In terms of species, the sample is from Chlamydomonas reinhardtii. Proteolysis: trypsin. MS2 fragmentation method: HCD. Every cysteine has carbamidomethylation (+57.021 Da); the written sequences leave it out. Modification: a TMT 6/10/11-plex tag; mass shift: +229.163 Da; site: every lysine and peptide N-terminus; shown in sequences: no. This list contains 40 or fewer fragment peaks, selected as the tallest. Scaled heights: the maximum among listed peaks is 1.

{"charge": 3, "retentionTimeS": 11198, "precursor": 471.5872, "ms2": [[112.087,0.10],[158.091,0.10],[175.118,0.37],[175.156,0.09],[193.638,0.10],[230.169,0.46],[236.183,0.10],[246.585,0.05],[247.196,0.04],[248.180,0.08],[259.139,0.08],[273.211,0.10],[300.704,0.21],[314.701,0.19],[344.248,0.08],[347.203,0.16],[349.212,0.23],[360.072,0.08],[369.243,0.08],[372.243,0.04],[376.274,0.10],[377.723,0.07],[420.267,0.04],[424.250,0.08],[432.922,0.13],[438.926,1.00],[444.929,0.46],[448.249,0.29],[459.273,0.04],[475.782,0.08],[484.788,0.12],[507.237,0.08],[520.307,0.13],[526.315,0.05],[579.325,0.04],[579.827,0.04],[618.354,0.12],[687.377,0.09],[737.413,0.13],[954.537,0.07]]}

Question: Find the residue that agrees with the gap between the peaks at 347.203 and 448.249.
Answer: Subtraction gives 101.046, which matches the residue mass of threonine (T) (101.048).

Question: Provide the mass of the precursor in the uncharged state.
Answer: Evaluating 3 × (m/z − 1.00728) gives 1411.740 Da.

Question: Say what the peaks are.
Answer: 175.118: y1 +R | 347.203: y3 +AT | 448.249: y4 +T | 618.354: y6 +GL | 193.638: b1 2+ +R | 314.701: b3 2+ +LE | 158.091: y1-NH3 | 259.139: y2-NH3 | 687.377: y7-H3PO4 | 349.212: b4-H3PO4 2+ | 377.723: b5-H3PO4 2+ | 484.788: b7-H3PO4 2+ | 520.307: b8-H3PO4 2+ | 438.926: p-H3PO4 3+ | 112.087: immonium R-NH3 | 230.169: whole tag

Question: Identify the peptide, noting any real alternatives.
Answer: {"RLES(ph)GLTATR": 0.99}